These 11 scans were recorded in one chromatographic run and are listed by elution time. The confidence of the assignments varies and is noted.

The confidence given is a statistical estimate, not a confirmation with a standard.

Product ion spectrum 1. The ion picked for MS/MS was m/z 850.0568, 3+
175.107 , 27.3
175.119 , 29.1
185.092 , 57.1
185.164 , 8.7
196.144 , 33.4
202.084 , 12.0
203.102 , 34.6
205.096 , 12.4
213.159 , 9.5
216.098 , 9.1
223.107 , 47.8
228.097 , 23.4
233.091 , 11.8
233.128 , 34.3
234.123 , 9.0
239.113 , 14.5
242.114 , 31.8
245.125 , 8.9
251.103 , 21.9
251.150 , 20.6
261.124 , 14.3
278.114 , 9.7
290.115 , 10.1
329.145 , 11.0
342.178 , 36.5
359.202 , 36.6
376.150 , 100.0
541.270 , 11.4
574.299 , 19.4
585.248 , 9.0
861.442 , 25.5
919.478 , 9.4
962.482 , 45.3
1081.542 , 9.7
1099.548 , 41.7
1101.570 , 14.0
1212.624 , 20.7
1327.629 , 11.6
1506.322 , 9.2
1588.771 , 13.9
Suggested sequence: TTGSYSYGGSPYDIHTSSLSQPSR (90%)
Mods: none; Intensity explained: 81%; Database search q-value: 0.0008
Matched peaks: [(175.119, "y1 +R"), (359.202, "y3 +PS"), (574.299, "y5 +SQ"), (861.442, "y8 +SSL"), (962.482, "y9 +T"), (1099.548, "y10 +H"), (1212.624, "y11 +I"), (203.102, "b2 +TT"), (245.125, "y2-NH3"), (342.178, "y3-NH3"), (1081.542, "y10-H2O"), (541.270, "y10-H2O(2+)"), (185.092, "b2-H2O"), (242.114, "b3-H2O"), (329.145, "b4-H2O"), (175.107, "a2"), (202.084, "internal-GGS"), (216.098, "internal-SQ"), (223.107, "internal-SY-CO"), (233.091, "internal-SY-H2O"), (233.128, "internal-PY-CO"), (239.113, "internal-HT"), (251.103, "internal-SY"), (251.150, "internal-IH"), (261.124, "internal-PY"), (278.114, "internal-YGG"), (376.150, "internal-PYD")]

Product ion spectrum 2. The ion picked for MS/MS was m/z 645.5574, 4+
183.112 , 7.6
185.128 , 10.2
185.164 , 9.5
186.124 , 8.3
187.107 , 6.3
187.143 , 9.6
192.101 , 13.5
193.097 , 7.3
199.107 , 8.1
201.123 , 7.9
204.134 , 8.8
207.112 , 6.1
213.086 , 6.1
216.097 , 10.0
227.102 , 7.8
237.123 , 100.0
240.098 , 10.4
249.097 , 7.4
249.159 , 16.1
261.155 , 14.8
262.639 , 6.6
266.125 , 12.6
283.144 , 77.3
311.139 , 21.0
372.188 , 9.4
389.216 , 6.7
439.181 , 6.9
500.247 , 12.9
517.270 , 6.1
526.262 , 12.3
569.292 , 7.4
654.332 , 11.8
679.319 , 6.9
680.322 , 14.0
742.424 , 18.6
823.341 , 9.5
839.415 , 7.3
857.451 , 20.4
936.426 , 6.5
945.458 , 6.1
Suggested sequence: FYLAGNH(cam)EQEFLQYQHQQGGK (20%); alternatively FYLAGNHEQE(cam)FLQYQHQQGGK (5%); alternatively FYLAGNHE(cam)QEFLQYQHQQGGK (5%)
Too few site-determining ions to place the modification firmly.
Matched peaks under the best match: [(204.134, "y2 +GK"), (261.155, "y3 +G"), (389.216, "y4 +Q"), (517.270, "y5 +Q"), (654.332, "y6 +H"), (945.458, "y8 +YQ"), (311.139, "b2 +FY"), (186.124, "y2-H2O"), (187.107, "y2-NH3"), (372.188, "y4-NH3"), (500.247, "y5-NH3"), (283.144, "a2")]

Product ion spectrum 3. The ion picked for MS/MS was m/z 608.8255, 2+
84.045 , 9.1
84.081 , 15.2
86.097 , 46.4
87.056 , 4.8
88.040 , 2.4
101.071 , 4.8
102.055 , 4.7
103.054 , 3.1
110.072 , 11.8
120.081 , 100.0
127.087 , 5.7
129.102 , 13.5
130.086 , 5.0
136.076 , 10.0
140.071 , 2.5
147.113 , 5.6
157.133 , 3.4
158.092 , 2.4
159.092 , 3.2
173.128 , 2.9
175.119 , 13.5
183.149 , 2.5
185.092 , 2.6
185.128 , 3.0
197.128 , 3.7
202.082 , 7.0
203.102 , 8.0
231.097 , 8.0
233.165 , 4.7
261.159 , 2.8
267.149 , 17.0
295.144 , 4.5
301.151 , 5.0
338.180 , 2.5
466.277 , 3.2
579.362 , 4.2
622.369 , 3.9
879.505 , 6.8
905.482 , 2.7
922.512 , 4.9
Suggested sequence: no peptide assigned

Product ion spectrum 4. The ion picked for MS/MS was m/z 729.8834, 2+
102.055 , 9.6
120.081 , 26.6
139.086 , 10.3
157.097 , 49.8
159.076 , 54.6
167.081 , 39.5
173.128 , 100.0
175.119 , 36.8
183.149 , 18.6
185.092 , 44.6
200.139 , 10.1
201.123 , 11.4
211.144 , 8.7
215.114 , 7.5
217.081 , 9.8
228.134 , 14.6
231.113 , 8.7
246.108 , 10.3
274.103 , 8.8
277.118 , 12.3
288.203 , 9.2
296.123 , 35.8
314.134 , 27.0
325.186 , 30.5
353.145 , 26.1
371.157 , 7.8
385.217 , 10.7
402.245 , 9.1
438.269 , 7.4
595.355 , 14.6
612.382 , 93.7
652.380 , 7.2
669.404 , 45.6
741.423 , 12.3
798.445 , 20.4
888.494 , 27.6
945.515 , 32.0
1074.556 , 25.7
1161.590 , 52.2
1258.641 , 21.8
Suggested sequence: SLPSE(cam)FEPINLR (35%); alternatively SLPSEFE(cam)PINLR (35%)
Too few site-determining ions to place the modification firmly.
Matched peaks under the best match: [(175.119, "y1 +R"), (288.203, "y2 +L"), (402.245, "y3 +N"), (612.382, "y5 +PI"), (741.423, "y6 +E"), (888.494, "y7 +F"), (1074.556, "y8 +E(cam)"), (1161.590, "y9 +S"), (1258.641, "y10 +P"), (201.123, "b2 +SL"), (385.217, "y3-NH3"), (595.355, "y5-NH3"), (173.128, "a2"), (157.097, "internal-PS-CO"), (167.081, "internal-PS-H2O"), (183.149, "internal-LP-CO"), (185.092, "internal-PS"), (200.139, "internal-IN-CO"), (211.144, "internal-LP"), (228.134, "internal-IN"), (246.108, "internal-SE(cam)-CO"), (274.103, "internal-SE(cam)"), (277.118, "internal-FE"), (325.186, "internal-PIN"), (353.145, "internal-PSE(cam)-H2O"), (371.157, "internal-PSE(cam)"), (438.269, "internal-PINL"), (102.055, "imm. E"), (120.081, "imm. F")]

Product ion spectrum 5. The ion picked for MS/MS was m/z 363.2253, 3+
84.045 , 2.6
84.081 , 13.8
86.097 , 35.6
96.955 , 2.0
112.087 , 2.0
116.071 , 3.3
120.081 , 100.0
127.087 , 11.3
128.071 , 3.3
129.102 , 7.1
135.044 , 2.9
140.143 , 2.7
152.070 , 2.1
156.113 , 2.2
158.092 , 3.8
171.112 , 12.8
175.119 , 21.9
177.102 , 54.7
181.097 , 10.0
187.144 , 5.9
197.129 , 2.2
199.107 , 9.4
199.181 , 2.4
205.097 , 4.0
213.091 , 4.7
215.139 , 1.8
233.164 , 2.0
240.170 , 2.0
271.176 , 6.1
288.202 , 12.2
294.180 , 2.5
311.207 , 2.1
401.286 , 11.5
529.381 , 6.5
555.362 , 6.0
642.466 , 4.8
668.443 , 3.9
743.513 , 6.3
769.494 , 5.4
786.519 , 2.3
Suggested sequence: not identified

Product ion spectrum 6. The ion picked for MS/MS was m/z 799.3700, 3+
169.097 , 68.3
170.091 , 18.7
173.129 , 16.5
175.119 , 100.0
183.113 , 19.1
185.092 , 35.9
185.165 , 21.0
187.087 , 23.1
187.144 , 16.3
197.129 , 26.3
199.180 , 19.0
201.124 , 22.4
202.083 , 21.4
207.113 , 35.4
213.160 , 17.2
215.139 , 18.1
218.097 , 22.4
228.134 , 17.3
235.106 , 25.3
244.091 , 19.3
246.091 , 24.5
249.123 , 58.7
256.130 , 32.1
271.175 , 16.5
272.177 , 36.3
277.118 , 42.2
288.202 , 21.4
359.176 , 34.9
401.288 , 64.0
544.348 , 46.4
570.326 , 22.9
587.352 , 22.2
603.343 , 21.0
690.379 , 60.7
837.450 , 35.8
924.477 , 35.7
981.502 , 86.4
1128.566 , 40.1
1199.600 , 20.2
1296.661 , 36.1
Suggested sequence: FESSSSN(deam)SSVSPAFGSFSSDLLR (70%); alternatively FESSSSNSSVSPAFGSFSSDLLR at M+1 (20%)
The extra dalton could be deamidation or an isotope peak.
Matched peaks under the best match: [(175.119, "y1 +R"), (288.202, "y2 +L"), (401.288, "y3 +L"), (603.343, "y5 +SD"), (690.379, "y6 +S"), (837.450, "y7 +F"), (924.477, "y8 +S"), (981.502, "y9 +G"), (1128.566, "y10 +F"), (1199.600, "y11 +A"), (1296.661, "y12 +P"), (277.118, "b2 +FE"), (271.175, "y2-NH3"), (249.123, "a2"), (169.097, "internal-PA"), (185.092, "internal-SP"), (207.113, "internal-SF-CO"), (235.106, "internal-SF"), (256.130, "internal-SPA")]

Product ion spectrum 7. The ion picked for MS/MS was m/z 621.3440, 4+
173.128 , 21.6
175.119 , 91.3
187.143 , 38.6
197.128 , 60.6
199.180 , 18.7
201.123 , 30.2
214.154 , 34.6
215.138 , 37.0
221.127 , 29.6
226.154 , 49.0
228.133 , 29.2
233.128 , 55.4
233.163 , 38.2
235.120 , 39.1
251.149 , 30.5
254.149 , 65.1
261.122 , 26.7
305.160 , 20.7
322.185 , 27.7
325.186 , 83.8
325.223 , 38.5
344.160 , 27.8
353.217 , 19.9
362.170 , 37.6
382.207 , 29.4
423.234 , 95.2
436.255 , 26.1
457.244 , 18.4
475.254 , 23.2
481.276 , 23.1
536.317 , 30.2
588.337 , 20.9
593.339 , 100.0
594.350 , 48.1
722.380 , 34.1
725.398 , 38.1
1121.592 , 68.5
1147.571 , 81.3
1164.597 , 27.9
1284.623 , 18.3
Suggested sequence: VGPVQLPYTLLHPSSK(carb)EGLTFR (80%)
Matched peaks: [(175.119, "y1 +R"), (322.185, "y2 +F"), (423.234, "y3 +T"), (536.317, "y4 +L"), (593.339, "y5 +G"), (722.380, "y6 +E"), (1164.597, "y10"), (254.149, "b3 +VGP"), (353.217, "b4 +V"), (481.276, "b5 +Q"), (305.160, "y2-NH3"), (1147.571, "y10-NH3"), (1284.623, "y11-NH3"), (226.154, "a3"), (325.223, "a4"), (187.143, "internal-TL-CO"), (197.128, "internal-PV"), (215.138, "internal-TL"), (228.133, "internal-VQ"), (233.128, "internal-PY-CO"), (235.120, "internal-HP"), (251.149, "internal-LH"), (261.122, "internal-PY"), (325.186, "internal-PVQ"), (344.160, "internal-PYT-H2O"), (362.170, "internal-PYT"), (382.207, "internal-GPVQ"), (475.254, "internal-LPYT"), (588.337, "internal-PYTLL"), (725.398, "internal-PYTLLH")]

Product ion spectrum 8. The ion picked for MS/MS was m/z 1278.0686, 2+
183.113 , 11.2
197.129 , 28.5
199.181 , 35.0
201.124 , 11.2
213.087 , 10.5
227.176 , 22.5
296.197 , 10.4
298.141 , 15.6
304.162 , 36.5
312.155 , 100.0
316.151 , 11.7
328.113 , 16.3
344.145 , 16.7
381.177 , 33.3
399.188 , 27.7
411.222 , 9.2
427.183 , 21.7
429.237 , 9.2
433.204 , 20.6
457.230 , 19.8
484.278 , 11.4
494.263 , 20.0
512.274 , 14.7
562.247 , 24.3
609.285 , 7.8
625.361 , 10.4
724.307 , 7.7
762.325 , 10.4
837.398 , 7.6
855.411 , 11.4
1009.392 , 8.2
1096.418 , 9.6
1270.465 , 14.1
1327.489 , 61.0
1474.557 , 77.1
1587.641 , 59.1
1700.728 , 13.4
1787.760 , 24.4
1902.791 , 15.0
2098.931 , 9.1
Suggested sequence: LLDDPVDSIIFGC(pam)SSC(cam)AEEEER (90%)
Mods: propionamide on C13 and carbamidomethylation on C16; Intensity explained: 86%; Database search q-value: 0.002
Matched peaks: [(304.162, "y2 +ER"), (433.204, "y3 +E"), (562.247, "y4 +E"), (762.325, "y6 +AE"), (1009.392, "y8 +SC(cam)"), (1096.418, "y9 +S"), (1270.465, "y10 +C(pam)"), (1327.489, "y11 +G"), (1474.557, "y12 +F"), (1587.641, "y13 +I"), (1700.728, "y14 +I"), (1787.760, "y15 +S"), (1902.791, "y16 +D"), (227.176, "b2 +LL"), (457.230, "b4 +DD"), (855.411, "b8"), (837.398, "b8-H2O"), (199.181, "a2"), (429.237, "a4"), (183.113, "internal-SI-H2O"), (197.129, "internal-PV"), (201.124, "internal-SI"), (213.087, "internal-DP"), (298.141, "internal-DSI-H2O"), (312.155, "internal-DPV"), (316.151, "internal-DSI"), (328.113, "internal-DDP"), (344.145, "internal-LDD"), (399.188, "internal-PVDS"), (427.183, "internal-DDPV"), (512.274, "internal-PVDSI")]

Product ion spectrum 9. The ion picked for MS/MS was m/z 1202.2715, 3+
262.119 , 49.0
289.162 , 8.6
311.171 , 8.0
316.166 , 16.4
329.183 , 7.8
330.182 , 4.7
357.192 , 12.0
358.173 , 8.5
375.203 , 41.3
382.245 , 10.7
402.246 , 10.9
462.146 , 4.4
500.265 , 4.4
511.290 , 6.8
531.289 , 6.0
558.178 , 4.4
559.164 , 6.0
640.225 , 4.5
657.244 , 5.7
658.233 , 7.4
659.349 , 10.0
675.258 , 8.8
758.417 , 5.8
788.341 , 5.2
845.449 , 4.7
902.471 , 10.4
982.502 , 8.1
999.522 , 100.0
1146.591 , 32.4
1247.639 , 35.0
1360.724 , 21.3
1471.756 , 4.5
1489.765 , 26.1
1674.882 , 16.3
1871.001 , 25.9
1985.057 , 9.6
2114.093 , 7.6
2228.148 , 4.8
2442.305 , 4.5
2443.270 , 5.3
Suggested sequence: NFLSGSDDNVISQIENPVK(cm)ELTFPGSVQEINR (35%)
Matched peaks: [(289.162, "y2 +NR"), (402.246, "y3 +I"), (531.289, "y4 +E"), (659.349, "y5 +Q"), (758.417, "y6 +V"), (845.449, "y7 +S"), (902.471, "y8 +G"), (999.522, "y9 +P"), (500.265, "y9(2+)"), (1146.591, "y10 +F"), (1247.639, "y11 +T"), (1360.724, "y12 +L"), (1489.765, "y13 +E"), (2228.148, "y19"), (2443.270, "y21 +SQ"), (262.119, "b2 +NF"), (375.203, "b3 +L"), (982.502, "y9-NH3"), (1471.756, "y13-H2O"), (357.192, "b3-H2O"), (358.173, "b3-NH3"), (311.171, "internal-NPV"), (329.183, "internal-ISQ")]

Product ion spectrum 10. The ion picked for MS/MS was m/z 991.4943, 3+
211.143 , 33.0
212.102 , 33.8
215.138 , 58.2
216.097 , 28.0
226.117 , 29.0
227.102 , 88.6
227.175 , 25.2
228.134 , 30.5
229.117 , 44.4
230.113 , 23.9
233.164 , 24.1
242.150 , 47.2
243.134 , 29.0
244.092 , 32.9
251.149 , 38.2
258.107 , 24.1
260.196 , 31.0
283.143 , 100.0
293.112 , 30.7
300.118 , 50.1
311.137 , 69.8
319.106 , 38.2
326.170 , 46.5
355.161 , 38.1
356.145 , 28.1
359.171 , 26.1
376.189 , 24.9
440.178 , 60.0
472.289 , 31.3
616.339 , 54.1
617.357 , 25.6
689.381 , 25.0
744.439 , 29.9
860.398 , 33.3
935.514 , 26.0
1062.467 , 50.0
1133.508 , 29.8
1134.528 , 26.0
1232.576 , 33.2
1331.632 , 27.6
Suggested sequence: C(cam)SALQWNPEVITQLVVASDEDGSPSLR at M+1 (85%)
Mods: carbamidomethylation on C1; Intensity explained: 25%; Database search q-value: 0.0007
Matched peaks: [(472.289, "y4"), (616.339, "y6 +GS"), (860.398, "y8 +ED"), (1062.467, "y10 +SD"), (1133.508, "y11 +A"), (1232.576, "y12 +V"), (1331.632, "y13 +V"), (319.106, "b3 +C(cam)SA"), (228.134, "y4-NH3(2+)"), (326.170, "internal-PEV")]

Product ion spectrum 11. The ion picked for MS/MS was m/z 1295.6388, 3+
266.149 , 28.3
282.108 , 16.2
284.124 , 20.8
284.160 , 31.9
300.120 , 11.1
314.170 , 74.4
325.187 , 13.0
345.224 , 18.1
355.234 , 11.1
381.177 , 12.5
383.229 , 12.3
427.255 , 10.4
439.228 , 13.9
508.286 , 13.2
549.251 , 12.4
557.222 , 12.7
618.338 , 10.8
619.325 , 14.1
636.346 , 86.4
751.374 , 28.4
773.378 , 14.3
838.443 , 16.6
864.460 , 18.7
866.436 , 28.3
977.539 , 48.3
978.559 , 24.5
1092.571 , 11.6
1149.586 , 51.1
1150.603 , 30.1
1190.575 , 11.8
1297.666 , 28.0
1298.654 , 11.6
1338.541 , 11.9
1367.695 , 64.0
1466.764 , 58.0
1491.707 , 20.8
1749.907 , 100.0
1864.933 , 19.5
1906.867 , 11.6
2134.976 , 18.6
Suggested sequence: LEAISTGGHPASSPADASDAALDPSVVAFGDLIDQYLGR at M+1 (90%)
Mods: none; Intensity explained: 82%; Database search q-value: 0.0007
Matched peaks: [(345.224, "y3 +LGR"), (508.286, "y4 +Y"), (636.346, "y5 +Q"), (751.374, "y6 +D"), (864.460, "y7 +I"), (977.539, "y8 +L"), (1092.571, "y9 +D"), (1149.586, "y10 +G"), (1367.695, "y12 +AF"), (1466.764, "y13 +V"), (1749.907, "y16 +PSV"), (1864.933, "y17 +D"), (314.170, "b3 +LEA"), (427.255, "b4 +I"), (866.436, "b9"), (1491.707, "b16"), (1906.867, "b21"), (2134.976, "b23 +LD"), (619.325, "y5-NH3"), (1190.575, "b13-H2O"), (838.443, "a9"), (266.149, "internal-PSV-H2O"), (282.108, "internal-DPS-H2O"), (284.124, "internal-PAD"), (284.160, "internal-PSV"), (300.120, "internal-DPS"), (383.229, "internal-PSVV"), (557.222, "internal-PADASD")]

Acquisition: Digestion protease: trypsin. Fragmented using HCD.